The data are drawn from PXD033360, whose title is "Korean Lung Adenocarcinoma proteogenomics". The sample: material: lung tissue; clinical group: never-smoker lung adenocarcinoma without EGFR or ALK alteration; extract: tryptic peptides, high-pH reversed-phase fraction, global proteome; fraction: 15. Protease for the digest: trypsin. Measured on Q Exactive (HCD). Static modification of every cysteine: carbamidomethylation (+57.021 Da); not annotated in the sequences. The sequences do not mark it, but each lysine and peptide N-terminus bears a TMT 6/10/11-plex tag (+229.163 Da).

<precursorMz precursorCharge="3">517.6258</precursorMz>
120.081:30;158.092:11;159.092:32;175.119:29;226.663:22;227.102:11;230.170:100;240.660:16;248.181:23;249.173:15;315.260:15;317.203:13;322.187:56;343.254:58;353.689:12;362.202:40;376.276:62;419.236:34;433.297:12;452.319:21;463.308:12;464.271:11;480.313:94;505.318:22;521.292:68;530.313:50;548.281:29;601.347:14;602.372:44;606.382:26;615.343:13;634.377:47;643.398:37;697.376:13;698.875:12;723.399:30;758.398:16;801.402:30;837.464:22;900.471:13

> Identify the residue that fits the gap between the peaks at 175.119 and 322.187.
Difference 147.068, in line with phenylalanine (F) (residue mass 147.068).

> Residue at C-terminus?
R (arginine).

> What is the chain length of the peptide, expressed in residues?
The peptide has 12 residues.

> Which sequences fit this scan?
SFGLVGGRPEFR
Chance of being right: 99%

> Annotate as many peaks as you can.
120.081 [immonium F], 158.092 [y1-NH3], 175.119 [y1], 230.170 [tag ion], 317.203 [b1], 322.187 [y2], 464.271 [b2], 521.292 [b3], 548.281 [y4], 606.382 [a4], 615.343 [b10²⁺], 634.377 [b4], 801.402 [y7-NH3], 900.471 [y8-NH3]

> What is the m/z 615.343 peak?
The ion b10²⁺ gives the peak at m/z 615.343; it corresponds to the first 10 residues (SFGLVGGRPE), charge 2+.

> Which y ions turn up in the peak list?
y1, y2 and y4.

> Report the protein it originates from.
Basement membrane-specific heparan sulfate proteoglycan core protein (HSPG2, P98160), residues 3725 to 3736.